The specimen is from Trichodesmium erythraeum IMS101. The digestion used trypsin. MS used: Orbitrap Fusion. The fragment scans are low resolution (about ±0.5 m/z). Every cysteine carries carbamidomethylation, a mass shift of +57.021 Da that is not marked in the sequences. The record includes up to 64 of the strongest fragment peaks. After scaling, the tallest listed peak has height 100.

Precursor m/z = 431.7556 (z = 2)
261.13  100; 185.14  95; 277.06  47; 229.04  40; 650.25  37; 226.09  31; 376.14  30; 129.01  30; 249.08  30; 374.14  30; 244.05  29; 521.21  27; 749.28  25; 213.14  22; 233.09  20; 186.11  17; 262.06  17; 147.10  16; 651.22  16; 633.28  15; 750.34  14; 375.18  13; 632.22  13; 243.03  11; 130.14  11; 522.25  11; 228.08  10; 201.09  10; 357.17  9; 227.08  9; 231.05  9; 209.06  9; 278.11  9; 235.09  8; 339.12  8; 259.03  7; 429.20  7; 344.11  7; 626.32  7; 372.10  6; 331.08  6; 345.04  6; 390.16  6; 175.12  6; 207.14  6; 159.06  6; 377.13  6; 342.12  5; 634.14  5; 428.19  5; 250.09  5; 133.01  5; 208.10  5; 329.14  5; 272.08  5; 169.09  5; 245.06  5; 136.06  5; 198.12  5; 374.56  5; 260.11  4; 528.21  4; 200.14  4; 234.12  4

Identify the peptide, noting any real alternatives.
IVEFINK, 0.99

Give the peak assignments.
261.13 = y2, 185.14 = a2, 650.25 = y5, 129.01 = y1-H2O, 374.14 = y3, 244.05 = y2-NH3, 521.21 = y4, 749.28 = y6, 213.14 = b2, 147.10 = y1, 651.22 = y5 iso1, 633.28 = y5-NH3, 750.34 = y6 iso1, 632.22 = y5-H2O, 243.03 = y2-H2O, 522.25 = y4 iso1, 357.17 = y3-NH3, 342.12 = b3, 634.14 = y5-NH3 iso1

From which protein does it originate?
oligopeptidase A (Tery_4649, Q10VV5), residues 99 to 105.

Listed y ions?
y1, y2, y3, y4, y5 and y6.

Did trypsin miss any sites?
None.